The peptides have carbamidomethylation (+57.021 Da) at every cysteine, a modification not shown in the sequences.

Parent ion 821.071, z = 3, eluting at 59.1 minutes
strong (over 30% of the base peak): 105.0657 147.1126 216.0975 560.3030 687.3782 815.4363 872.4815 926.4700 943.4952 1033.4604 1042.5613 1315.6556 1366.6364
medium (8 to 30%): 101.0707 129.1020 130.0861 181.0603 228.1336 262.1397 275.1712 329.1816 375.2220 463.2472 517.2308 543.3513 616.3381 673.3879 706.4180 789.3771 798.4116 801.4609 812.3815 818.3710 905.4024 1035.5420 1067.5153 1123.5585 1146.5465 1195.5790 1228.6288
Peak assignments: 101.0707 is imm(Q) | 129.1020 is y1-H2O | 130.0861 is y1-NH3 | 147.1126 is y1 | 216.0975 is b2 | 228.1336 is int(VQ) | 275.1712 is y2 | 329.1816 is b3 | 517.2308 is b9++ | 616.3381 is y5 | 687.3782 is y6 | 798.4116 is y7-NH3 | 815.4363 is y7 | 905.4024 is b8 | 926.4700 is y8-NH3 | 943.4952 is y8 | 1033.4604 is b9 | 1042.5613 is y9 | 1123.5585 is y20++ | 1146.5465 is b10 | 1228.6288 is y11 | 1315.6556 is y12
Call: SQLSDKDMQLSN(deam)AVQQANNLQK
How sure: almost certain
Formula: C100H169N31O39S | Bond coverage: 13 of 21 | Neutral mass: 2460.191 Da | Residues whose order the peaks leave open: S1-Q2, S4-M8, N12-A13, N18-L20

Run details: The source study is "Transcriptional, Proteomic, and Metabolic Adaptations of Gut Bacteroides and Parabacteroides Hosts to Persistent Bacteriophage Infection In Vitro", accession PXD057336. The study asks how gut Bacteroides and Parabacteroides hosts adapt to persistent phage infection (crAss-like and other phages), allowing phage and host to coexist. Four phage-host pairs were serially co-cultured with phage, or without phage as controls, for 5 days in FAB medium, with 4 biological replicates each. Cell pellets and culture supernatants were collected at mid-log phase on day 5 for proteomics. Digestion of the proteins employed trypsin. Acquired on Orbitrap Exploris 480 with HCD.